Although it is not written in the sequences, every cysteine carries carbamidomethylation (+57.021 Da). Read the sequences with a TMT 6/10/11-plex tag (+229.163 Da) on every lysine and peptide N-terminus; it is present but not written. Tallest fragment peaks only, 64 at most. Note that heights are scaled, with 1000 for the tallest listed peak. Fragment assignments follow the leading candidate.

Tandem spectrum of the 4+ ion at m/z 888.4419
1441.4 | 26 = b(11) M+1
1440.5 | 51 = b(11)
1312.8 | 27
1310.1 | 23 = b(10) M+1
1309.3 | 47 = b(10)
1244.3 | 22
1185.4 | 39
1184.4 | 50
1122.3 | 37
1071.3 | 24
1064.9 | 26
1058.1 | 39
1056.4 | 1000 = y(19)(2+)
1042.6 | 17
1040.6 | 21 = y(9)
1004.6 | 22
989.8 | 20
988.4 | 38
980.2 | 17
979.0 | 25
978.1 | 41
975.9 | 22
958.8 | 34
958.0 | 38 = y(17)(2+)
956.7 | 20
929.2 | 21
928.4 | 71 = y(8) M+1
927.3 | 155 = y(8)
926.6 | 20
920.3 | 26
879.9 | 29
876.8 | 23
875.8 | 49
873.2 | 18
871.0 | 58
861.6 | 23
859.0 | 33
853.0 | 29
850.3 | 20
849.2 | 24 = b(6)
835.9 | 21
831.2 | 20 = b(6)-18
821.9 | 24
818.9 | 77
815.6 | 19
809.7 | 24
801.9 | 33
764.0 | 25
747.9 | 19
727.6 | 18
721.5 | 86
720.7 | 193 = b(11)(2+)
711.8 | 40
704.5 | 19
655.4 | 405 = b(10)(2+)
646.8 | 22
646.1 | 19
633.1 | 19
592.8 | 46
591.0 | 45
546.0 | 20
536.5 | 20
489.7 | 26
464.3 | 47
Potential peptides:
- QTSSSEESDEMPVPDSESVFIIPGSVLLWR (90%)
PTMs: only the fixed ones | Theoretical neutral mass: 3549.7388 Da | Precursor error: -0.1 ppm | Matched intensity: 57% | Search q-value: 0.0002 | Taxon: Mus musculus

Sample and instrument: The biological source of the sample is Mus musculus. Enzyme used for proteolysis: trypsin. Fragmentation used: CID. Fragments were measured at unit resolution, so match them within 0.5 m/z.